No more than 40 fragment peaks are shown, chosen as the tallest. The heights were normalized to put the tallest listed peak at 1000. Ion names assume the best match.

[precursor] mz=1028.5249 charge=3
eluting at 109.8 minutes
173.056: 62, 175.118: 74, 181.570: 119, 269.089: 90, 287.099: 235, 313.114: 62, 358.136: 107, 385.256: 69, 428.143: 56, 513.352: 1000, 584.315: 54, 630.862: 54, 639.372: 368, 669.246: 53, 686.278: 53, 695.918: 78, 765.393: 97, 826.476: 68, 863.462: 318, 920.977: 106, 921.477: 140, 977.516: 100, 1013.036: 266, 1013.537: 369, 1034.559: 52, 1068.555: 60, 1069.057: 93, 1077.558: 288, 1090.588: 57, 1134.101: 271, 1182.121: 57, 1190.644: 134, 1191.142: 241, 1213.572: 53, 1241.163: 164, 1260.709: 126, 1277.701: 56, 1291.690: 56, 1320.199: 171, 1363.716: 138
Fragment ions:
- y1 +R, 175.118
- y3 +PL, 385.256
- y4 +K, 513.352
- y7 +PTD, 826.476
- y11++, 639.372
- y12++ +L, 695.918
- y14++ +C[Cysteinyl]I, 863.462
- y15++ +D, 920.977
- y16++ +L, 977.516
- y17++ +A, 1013.036
- y18++ +E, 1077.558
- y19++ +L, 1134.101
- y20++ +L, 1190.644
- y21++ +T, 1241.163
- y22++ +T, 1291.690
- y23++ +G, 1320.199
- y24++ +S, 1363.716
- b2 +DG, 173.056
- b3 +N, 287.099
- b4 +A, 358.136
- y11-NH3, 1260.709
- y11-NH3++, 630.862
- y18-H2O++, 1068.555
- y20-NH3++, 1182.121
- b3-H2O, 269.089
- b5-NH3, 428.143
- b8-H2O, 686.278
- y15++ M+1, 921.477
- y17++ M+1, 1013.537
- y18-H2O++ M+1, 1069.057
- y20++ M+1, 1191.142
Best candidate: DGNASGTTLLEALDC[Cysteinyl]ILPPTRPTDKPLR
Probability correct: 0.85
Modifications: cysteinylation on C15 | Precursor error: +3.3 ppm | Backbone bonds with an ion: 19 of 27 | Order taken from the database: D1-G2, C15-I16, P18-R21, P22-D24, P26-L27

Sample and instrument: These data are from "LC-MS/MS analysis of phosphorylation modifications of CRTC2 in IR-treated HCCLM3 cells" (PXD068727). The sample analysed here came from Homo sapiens. Conditions of this sample: strain: HCCLM3; material: cells; treatment: ionizing irradiation; extract: CRTC2 pull-down, tryptic digest. The digest was prepared with trypsin. Peptides were fragmented with HCD and the spectra were recorded on Orbitrap Eclipse.